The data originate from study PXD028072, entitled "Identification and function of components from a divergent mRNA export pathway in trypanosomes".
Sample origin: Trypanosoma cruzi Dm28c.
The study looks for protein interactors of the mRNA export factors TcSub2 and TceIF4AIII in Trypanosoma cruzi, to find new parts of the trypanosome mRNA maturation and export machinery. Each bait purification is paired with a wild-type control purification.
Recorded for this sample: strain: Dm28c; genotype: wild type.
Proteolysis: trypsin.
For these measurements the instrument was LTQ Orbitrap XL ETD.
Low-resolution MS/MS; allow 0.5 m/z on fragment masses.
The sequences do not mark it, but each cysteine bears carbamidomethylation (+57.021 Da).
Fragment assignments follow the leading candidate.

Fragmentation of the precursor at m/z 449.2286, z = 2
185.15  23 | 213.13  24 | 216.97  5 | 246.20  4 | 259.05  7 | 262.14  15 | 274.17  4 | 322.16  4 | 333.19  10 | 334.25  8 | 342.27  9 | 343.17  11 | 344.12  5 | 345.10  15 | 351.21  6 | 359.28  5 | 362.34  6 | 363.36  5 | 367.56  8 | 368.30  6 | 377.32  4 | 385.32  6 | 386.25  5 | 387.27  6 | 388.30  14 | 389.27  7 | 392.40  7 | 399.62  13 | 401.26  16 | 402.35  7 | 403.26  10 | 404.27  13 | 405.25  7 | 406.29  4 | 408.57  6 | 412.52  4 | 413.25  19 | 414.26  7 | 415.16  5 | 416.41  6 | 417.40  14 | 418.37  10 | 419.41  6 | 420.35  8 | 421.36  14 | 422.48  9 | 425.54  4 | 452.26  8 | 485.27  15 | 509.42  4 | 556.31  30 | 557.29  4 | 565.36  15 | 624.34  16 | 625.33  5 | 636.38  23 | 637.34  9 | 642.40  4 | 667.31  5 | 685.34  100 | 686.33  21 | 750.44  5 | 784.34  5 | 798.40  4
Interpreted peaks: y2 +M(ox)R (322.16), y3 +Y (485.27), y4 +A (556.31), y5 +E (685.34), y5^2 (343.17), y6 +L (798.40), b2 +VL (213.13), b3 +E (342.27), b4 +A (413.25), y5-18 (667.31), a2 (185.15), a4 (385.32), b4 13C (414.26), y4 13C (557.29), y5 13C (686.33)
Top hit: VLEAYM(ox)R [0.99]
Modifications: oxidation on M6; Monoisotopic mass: 896.4426 Da; Error: +0.1 ppm; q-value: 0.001; Protein match: J domain-containing protein (TCDM_03462, V5DK11); Protein positions: 288-294; Species: Trypanosoma cruzi; Order not shown by the fragments: M6-R7